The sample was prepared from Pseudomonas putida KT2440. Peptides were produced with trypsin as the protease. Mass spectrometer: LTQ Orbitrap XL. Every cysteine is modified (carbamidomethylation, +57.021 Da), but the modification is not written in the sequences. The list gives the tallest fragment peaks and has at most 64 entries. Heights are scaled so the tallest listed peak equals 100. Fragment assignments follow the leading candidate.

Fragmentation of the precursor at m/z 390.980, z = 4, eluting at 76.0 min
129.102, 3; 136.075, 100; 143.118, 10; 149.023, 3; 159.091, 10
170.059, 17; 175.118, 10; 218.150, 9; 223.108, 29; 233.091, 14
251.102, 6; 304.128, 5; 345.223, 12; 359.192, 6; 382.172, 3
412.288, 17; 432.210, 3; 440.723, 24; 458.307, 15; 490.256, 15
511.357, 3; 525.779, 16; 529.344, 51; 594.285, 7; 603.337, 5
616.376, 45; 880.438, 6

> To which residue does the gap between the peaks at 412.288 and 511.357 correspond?
Difference 99.069, in line with valine (V) (residue mass 99.068).

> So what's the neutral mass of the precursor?
It is 1559.891 Da, since (m/z − 1.00728) × 4 gives that value.

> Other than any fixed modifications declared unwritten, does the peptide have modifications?
No, none to report.

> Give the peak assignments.
175.118	y1
603.337	y4
359.192	y5²⁺
880.438	y6
440.723	y6²⁺
490.256	y7²⁺
525.779	y8²⁺
412.288	b4
511.357	b5
432.210	y6-NH3²⁺
136.075	immonium Y

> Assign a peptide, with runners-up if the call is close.
KVLAVAVYNHYKR (firm, 99%)
Likely interfering peptide: YSALIGR/2 at m/z 390.22, with b2 251.102, y3 345.223, y4 458.307, y5 529.344, y6 616.376